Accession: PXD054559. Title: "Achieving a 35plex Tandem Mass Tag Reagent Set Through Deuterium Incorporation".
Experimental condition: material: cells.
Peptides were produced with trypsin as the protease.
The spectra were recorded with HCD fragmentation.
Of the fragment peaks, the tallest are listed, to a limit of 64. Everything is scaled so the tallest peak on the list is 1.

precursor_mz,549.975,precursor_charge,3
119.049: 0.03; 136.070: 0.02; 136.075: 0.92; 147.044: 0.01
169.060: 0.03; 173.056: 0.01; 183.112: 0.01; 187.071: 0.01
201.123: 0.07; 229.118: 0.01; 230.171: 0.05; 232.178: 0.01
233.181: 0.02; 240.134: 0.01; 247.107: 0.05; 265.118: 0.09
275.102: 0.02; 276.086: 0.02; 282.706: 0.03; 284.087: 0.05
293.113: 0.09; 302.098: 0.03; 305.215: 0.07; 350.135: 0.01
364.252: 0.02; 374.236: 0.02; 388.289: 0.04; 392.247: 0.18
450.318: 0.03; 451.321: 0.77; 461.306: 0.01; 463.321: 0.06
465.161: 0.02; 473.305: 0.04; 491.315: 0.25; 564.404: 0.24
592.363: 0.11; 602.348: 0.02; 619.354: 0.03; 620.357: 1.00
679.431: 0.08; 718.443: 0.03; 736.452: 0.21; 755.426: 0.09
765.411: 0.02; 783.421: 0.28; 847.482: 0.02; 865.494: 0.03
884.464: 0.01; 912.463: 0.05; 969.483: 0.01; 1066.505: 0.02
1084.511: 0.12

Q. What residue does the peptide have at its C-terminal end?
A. The residue is lysine (K).

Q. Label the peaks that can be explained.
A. 451.32 is y1+; 564.40 is y2+; 282.71 is y2++; 679.43 is y3+; 736.45 is y4+; 865.49 is y5+; 392.25 is b1+; 491.32 is b2+; 620.36 is b3+; 783.42 is b4+; 912.46 is b5+; 969.48 is b6+; 1084.51 is b7+; 718.44 is y4-H2O+; 847.48 is y5-H2O+; 473.31 is b2-H2O+; 602.35 is b3-H2O+; 765.41 is b4-H2O+; 1066.51 is b7-H2O+; 364.25 is a1+; 463.32 is a2+; 592.36 is a3+; 755.43 is a4+; 884.46 is a5+; 169.06 is internal EG-H2O; 173.06 is internal GD; 187.07 is internal EG; 201.12 is internal VE-CO; 229.12 is internal VE; 265.12 is internal EY-CO; 275.10 is internal EY-H2O; 284.09 is internal EGD-H2O; 293.11 is internal EY; 302.10 is internal EGD; 350.14 is internal YEG; 465.16 is internal YEGD; 136.08 is Imm-Y; 305.22 is whole tag

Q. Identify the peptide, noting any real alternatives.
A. {"[TMTpro]-SVEYEGDLK[TMTpro]": "99%"}

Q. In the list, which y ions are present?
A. y1, y2, y3, y4 and y5.